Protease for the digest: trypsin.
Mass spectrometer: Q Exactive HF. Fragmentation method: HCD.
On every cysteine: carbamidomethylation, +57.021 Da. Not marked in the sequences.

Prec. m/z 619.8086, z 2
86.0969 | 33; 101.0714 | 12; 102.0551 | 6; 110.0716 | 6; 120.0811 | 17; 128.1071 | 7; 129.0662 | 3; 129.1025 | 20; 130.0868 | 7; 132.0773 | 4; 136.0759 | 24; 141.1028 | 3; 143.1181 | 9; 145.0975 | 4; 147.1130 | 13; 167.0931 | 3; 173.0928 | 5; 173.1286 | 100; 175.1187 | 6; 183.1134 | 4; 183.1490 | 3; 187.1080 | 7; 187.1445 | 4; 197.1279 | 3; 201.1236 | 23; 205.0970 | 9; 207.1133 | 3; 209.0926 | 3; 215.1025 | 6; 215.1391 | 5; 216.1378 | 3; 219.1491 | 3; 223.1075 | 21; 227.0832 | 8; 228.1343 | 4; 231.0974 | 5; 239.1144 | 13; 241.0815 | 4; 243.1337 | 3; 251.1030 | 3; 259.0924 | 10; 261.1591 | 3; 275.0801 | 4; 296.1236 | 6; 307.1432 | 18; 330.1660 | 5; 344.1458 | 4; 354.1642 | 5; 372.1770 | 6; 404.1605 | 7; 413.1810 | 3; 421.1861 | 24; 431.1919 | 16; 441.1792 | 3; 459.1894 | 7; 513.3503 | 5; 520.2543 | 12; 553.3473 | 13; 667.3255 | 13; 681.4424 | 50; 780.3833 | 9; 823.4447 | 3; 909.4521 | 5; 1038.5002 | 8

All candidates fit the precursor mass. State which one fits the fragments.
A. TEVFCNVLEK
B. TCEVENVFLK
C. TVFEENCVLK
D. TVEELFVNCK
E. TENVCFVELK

Candidate D: TVEELFVNCK.

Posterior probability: 99%
Identified fragments:
147.1130 y1
307.1432 y2
421.1861 y3
520.2543 y4
667.3255 y5
909.4521 y7
1038.5002 y8
201.1236 b2
330.1660 b3
129.1025 y1-H2O
130.0868 y1-NH3
404.1605 y3-NH3
183.1134 b2-H2O
173.1286 a2
215.1391 internal-EL-CO
231.0974 internal-EE-CO
241.0815 internal-EE-H2O
243.1337 internal-EL
259.0924 internal-EE
261.1591 internal-LF
275.0801 internal-NC
354.1642 internal-EEL-H2O
372.1770 internal-EEL
86.0969 imm L/I
102.0551 imm E
120.0811 imm F